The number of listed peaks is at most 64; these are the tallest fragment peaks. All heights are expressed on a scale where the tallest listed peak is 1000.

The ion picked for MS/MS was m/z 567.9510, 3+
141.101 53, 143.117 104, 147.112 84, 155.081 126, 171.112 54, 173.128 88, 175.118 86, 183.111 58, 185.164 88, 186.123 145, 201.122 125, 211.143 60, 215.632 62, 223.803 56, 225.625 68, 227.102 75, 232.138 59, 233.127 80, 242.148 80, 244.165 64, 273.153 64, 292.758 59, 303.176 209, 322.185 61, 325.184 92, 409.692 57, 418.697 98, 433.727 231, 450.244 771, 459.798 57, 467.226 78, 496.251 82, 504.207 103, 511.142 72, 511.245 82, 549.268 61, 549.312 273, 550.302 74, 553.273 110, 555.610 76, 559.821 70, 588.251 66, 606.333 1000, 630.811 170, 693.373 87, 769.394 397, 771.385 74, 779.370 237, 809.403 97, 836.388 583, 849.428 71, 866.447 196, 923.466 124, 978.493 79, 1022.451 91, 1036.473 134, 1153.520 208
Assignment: (cam)-KFYGPEGPYGVFAGR
Certainty: moderate
Could also be: K(cam)FYGPEGPYGVFAGR (very weak)
Same sequence; the site is what is uncertain.
From protein: Membrane-associated progesterone receptor component 1 (PGRMC1, O00264); Taxon: Homo sapiens; Neutral mass: 1700.831 Da
Ions assigned for the first candidate: y1 175.118 | y2 232.138 | y3 303.176 | y4 450.244 | y4++ 225.625 | y5 549.312 | y6 606.333 | y7 769.394 | y8 866.447 | y8++ 433.727 | y9 923.466 | b1 186.123 | b3 496.251 | b4 553.273 | b6 779.370 | b7 836.388 | b7++ 418.697 | b8++ 467.226 | b10 1153.520 | y8-NH3 849.428 | b7-H2O++ 409.692 | int GP 155.081 | int PE 227.102

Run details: The sample was taken from Homo sapiens. Protease: trypsin. For these measurements the instrument was Orbitrap Fusion Lumos and fragmentation was done by HCD.